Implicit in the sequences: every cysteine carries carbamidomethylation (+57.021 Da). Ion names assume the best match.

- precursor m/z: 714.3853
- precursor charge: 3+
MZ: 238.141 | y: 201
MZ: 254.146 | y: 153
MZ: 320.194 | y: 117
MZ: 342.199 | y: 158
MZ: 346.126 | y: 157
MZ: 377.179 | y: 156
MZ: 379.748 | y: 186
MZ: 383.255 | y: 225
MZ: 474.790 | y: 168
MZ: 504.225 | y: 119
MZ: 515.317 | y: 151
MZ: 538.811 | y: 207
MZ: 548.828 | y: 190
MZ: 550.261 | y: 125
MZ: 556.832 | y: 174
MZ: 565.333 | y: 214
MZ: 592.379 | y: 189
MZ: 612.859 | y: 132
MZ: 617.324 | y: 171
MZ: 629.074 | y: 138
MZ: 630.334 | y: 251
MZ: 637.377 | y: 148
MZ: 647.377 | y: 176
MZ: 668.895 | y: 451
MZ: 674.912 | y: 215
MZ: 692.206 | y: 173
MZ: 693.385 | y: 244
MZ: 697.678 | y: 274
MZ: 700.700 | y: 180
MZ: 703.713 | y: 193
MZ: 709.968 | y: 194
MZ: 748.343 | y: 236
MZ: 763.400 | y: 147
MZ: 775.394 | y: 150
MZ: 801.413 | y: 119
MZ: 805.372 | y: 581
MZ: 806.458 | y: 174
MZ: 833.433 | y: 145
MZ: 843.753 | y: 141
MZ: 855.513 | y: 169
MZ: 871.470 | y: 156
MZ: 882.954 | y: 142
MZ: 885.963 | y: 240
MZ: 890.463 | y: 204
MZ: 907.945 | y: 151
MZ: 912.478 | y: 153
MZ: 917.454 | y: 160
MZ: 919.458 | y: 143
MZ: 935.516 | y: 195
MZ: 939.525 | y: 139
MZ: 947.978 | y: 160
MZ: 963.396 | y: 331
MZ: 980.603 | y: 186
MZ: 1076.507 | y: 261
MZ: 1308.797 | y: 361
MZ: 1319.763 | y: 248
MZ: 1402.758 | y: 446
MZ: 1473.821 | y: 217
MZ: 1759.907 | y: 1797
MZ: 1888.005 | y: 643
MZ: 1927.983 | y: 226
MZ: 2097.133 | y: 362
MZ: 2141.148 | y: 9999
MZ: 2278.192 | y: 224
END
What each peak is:
* 254.146 = b2
* 474.790 = b8^2+
* 504.225 = internal PMQF
* 538.811 = b9^2+
* 592.379 = b5
* 668.895 = b11^2+
* 748.343 = y6
* 775.394 = y13^2+
* 805.372 = y7
* 935.516 = y16-H2O^2+
* 1319.763 = b11-NH3
* 1759.907 = y15
* 1888.005 = y16
* 2141.148 = precursor
Candidate: (+26)-NLKPIKPMQFLGDEETVR - 35%

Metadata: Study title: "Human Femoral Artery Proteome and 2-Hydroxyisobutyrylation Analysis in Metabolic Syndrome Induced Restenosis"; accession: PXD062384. The specimen is from Homo sapiens. The sample was digested using trypsin. Spectra from timsTOF Pro. Fragments with a clear isotope pattern were recalculated as singly charged ions.